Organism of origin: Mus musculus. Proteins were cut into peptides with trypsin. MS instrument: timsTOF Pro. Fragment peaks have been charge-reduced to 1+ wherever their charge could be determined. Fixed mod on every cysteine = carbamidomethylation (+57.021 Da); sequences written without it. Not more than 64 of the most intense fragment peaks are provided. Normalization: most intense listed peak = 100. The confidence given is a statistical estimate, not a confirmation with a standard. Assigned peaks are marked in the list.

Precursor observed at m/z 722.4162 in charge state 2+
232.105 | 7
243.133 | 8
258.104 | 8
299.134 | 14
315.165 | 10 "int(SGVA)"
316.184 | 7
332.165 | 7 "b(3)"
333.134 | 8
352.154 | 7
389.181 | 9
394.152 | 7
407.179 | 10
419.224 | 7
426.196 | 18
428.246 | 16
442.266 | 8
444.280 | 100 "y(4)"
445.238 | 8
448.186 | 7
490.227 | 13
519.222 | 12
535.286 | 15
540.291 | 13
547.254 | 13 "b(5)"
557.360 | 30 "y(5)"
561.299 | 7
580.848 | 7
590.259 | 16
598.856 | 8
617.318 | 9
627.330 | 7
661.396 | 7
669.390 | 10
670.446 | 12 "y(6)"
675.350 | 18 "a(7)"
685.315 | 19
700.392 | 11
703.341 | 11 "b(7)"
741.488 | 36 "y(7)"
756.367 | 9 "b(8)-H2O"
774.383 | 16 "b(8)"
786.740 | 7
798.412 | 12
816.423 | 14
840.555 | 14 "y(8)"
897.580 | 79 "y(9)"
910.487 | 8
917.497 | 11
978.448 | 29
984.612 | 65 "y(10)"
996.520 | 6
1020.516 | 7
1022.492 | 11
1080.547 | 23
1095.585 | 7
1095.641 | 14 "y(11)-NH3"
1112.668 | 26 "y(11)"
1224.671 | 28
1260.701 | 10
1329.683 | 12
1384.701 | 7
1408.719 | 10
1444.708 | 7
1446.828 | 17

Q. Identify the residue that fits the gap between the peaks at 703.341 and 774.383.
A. The peaks are 71.042 apart, matching alanine (A) with residue mass 71.037.

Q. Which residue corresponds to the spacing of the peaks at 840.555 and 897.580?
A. Gap: 57.025 | Match: glycine (G) | Residue mass: 57.021

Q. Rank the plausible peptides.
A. AIM[Oxidation]QSGVAIIPSLK, near certain

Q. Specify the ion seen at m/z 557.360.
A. The m/z 557.360 peak is y(5), meaning the last 5 residues (IPSLK), charge 1+.